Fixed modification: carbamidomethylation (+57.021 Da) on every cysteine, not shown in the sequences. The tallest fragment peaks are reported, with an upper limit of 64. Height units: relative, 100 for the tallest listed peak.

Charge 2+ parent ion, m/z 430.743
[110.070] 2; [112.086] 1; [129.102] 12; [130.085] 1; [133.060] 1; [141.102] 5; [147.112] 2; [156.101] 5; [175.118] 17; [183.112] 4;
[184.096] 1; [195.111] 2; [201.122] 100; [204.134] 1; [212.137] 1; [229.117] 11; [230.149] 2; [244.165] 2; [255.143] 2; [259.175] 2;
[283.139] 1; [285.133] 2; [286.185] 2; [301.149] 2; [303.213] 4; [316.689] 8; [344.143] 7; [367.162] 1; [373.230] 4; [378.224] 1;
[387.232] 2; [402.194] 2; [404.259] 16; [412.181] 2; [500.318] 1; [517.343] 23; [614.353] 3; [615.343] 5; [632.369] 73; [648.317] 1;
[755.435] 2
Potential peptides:
1. DIDLTKR [0.98]
Mods: none | Formula: C36H65N11O13 | Intensity explained: 84% | Bonds covered: 6 of 6 | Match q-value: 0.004
Fragment ions:
201.122 → a2
632.369 → y5
517.343 → y4
175.118 → y1
404.259 → y3
229.117 → b2
316.689 → y5(2+)
344.143 → b3
615.343 → y5-NH3
373.230 → y6(2+)
303.213 → y2
614.353 → y5-H2O
259.175 → y4(2+)
387.232 → y3-NH3
286.185 → y2-NH3
230.149 → int(TK)
212.137 → int(TK-H2O)
112.086 → imm. R-NH3
500.318 → y4-NH3

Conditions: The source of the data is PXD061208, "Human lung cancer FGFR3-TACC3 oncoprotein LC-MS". Biological source: Homo sapiens. The proteins were cleaved with trypsin. Setup: Orbitrap Exploris 480, HCD.